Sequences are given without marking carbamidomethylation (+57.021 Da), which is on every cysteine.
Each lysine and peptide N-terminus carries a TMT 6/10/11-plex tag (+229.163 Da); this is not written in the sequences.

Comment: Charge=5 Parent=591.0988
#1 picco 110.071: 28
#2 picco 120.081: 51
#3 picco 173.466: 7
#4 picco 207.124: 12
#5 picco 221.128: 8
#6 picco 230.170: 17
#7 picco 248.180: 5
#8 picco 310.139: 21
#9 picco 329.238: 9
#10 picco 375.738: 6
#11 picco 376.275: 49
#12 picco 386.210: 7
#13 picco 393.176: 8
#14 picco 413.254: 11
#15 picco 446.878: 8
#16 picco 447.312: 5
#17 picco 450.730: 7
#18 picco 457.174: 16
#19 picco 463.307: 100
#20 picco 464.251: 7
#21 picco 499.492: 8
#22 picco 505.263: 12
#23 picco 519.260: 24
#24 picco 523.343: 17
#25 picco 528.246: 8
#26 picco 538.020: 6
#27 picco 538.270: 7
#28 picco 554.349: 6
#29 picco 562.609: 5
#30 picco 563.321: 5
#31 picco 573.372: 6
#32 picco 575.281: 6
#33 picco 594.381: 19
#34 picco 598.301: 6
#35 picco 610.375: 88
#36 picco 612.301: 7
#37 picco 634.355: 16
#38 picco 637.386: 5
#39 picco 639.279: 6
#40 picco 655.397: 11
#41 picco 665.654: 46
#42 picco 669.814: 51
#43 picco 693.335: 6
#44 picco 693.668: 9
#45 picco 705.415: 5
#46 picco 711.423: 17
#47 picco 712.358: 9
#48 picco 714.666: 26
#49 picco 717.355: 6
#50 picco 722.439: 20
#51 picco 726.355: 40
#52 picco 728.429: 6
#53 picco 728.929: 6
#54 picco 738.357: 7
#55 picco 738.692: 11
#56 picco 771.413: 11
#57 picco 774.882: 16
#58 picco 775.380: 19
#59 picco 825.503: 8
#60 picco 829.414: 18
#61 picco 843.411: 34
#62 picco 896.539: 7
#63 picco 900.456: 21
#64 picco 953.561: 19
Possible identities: {"FWAHEHWDLPHPPDM(ox)VTFSK": 0.99}
Precursor mass error: -1.8 ppm | Explained intensity: 69% | Bond coverage: 16 of 19 | Source protein: 4-aminobutyrate aminotransferase (CTHT_0025770, G0S677) | Observed mass: 2950.458 Da
Ions assigned: 463.307 -> y2 | 610.375 -> y3 | 120.081 -> F immonium | 669.814 -> b8²⁺ | 376.275 -> y1 | 665.654 -> b14³⁺ | 726.355 -> b9²⁺ | 843.411 -> b11²⁺ | 110.071 -> H immonium | 714.666 -> b15³⁺ | 519.260 -> b6²⁺ | 900.456 -> b5 | 310.139 -> int(PPD) | 775.380 -> b10²⁺ M+1 | 711.423 -> y4 | 230.170 -> intact tag | 774.882 -> b10²⁺ | 457.174 -> int(PPDM(ox)) | 634.355 -> b3 | 771.413 -> b4 | 446.878 -> b8³⁺ | 612.301 -> b7²⁺ | 386.210 -> b4²⁺ | 450.730 -> b5²⁺ | 717.355 -> b9-H2O²⁺ | 563.321 -> b2 | 562.609 -> b11³⁺

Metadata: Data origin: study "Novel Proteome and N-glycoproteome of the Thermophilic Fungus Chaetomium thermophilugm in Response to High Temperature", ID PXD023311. Sampled organism(s): Thermochaetoides thermophila. Recorded for this sample: strain: CGMCC 3.17990; material: mycelium; medium: CCM medium; time: 3 days growth; temperature: 30, 50 and 55 °C mixed in one TMT set; fraction: 10. Cleavage enzyme: trypsin. Instrument and fragmentation method: Q Exactive Plus, HCD.